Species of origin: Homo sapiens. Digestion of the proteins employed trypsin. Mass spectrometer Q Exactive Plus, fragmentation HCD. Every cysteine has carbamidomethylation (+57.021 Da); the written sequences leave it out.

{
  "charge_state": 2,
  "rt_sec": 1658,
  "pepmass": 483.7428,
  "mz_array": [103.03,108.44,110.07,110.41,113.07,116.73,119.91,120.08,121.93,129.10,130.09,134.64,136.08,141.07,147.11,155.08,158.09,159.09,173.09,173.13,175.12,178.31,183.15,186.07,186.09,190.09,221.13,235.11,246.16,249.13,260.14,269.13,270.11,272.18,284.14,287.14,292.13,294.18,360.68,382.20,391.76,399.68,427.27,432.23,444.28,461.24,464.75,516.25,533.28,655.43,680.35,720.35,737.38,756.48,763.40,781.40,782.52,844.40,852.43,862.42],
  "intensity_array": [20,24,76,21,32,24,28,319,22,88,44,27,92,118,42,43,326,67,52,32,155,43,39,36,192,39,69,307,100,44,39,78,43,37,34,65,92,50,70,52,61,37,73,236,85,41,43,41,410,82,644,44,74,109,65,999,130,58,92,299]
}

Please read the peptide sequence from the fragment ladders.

The precursor ion (m/z 483.7428, charge 2+) has a neutral mass of 965.471 Da.

y ladder, starting at 19.018 for water plus a proton, read from the C-terminus:
y1 175.12: +156.10 = R
y2 246.16: +71.04 = A
y3 432.23: +186.07 = W
y4 533.28: +101.05 = T
y5 680.35: +147.07 = F
y6 781.40: +101.05 = T
y7 852.43: +71.03 = A
Spacing between the final y ion and MH+: 114.05 = N

Here is the b series, read from the N-terminus and starting from a proton (1.007):
b2 186.09: +185.08 = a gap consistent with A + N, or G + Q
b3 287.14: +101.05 = T

The matched peptide is NATFTWAR, calculated mass 965.472 Da.

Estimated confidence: 99%
Labelled peaks: 175.12 y1, 246.16 y2, 432.23 y3, 533.28 y4, 680.35 y5, 781.40 y6, 852.43 y7, 186.09 b2, 287.14 b3, 516.25 y4-NH3, 382.20 y6-H2O++, 269.13 b3-H2O, 270.11 b3-NH3, 158.09 a2, 155.08 int(AT-H2O), 173.09 int(AT), 221.13 int(TF-CO), 249.13 int(TF), 120.08 imm. F, 159.09 imm. W